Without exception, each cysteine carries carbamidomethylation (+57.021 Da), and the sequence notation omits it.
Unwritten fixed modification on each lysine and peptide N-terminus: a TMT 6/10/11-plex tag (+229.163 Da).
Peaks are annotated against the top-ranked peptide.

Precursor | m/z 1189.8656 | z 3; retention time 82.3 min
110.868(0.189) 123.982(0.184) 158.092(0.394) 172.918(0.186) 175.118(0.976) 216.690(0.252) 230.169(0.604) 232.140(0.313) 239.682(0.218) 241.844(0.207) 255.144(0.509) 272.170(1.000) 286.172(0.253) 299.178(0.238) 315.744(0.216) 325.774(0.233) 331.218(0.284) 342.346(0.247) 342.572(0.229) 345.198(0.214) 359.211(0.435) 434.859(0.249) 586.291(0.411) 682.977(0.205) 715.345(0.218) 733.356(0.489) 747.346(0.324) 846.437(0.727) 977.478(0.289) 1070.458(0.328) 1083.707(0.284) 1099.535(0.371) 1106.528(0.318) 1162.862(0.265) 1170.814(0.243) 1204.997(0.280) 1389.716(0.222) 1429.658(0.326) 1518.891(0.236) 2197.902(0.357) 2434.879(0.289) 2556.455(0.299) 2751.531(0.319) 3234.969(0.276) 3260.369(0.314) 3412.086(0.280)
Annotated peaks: 158.092 [y1-NH3] | 175.118 [y1] | 230.169 [tag ion] | 255.144 [y2-NH3] | 272.170 [y2] | 331.218 [a1] | 359.211 [b1] | 586.291 [y5] | 715.345 [y6] | 733.356 [b5] | 846.437 [b6] | 977.478 [b7] | 1070.458 [y30+++] | 1099.535 [y10] | 1106.528 [b8] | 1429.658 [y14]
Leading candidate: ESESALMEDRDESEVSDEGGSPISSEGQEPR
Estimated confidence: 0.90
Modifications: only the fixed ones; Monoisotopic mass: 3566.5641 Da; Precursor error: +3.0 ppm; Bond coverage: 11 of 30; Protein: Cyclin-G-associated kinase (GAK, O14976); Taxon: Homo sapiens

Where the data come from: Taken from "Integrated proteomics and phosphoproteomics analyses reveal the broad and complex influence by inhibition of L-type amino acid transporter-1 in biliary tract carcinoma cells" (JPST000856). Sample organism: Homo sapiens. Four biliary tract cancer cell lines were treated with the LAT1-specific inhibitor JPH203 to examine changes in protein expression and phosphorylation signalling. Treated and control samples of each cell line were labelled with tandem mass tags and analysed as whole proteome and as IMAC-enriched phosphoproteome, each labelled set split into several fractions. The proteins were cleaved with trypsin. Measurements were performed with Q Exactive as the instrument.